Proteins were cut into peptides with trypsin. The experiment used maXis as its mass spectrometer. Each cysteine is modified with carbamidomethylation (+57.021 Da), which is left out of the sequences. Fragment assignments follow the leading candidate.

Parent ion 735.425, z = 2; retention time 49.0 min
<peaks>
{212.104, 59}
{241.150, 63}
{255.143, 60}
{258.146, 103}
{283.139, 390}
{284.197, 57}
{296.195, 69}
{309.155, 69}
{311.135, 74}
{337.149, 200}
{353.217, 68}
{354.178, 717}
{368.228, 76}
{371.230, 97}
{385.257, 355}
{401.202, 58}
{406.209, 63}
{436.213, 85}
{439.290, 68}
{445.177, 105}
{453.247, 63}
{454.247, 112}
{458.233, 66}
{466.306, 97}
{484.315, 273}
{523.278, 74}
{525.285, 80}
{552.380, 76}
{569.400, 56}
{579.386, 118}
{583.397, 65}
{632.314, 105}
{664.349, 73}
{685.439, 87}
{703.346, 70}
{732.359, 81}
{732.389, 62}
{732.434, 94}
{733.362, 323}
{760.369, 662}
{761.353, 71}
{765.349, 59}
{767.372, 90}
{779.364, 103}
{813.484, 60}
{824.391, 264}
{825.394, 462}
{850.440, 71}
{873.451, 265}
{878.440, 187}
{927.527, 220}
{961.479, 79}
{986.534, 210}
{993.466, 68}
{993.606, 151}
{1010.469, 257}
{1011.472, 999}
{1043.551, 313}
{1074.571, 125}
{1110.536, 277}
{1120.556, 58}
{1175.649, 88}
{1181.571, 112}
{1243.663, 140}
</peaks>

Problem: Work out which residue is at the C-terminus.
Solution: That is arginine (R).

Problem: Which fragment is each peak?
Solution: 632.314 = y6, 703.346 = y7, 760.369 = y8, 873.451 = y9, 986.534 = y10, 1043.551 = y11, 1243.663 = y13, 484.315 = b5, 296.195 = b3-H2O, 466.306 = b5-H2O, 579.386 = b6-H2O, 258.146 = internal SLG, 284.197 = internal LGL, 371.230 = internal ISLG

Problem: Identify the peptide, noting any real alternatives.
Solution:
1) IISLGLIGAGTNNAR | 0.99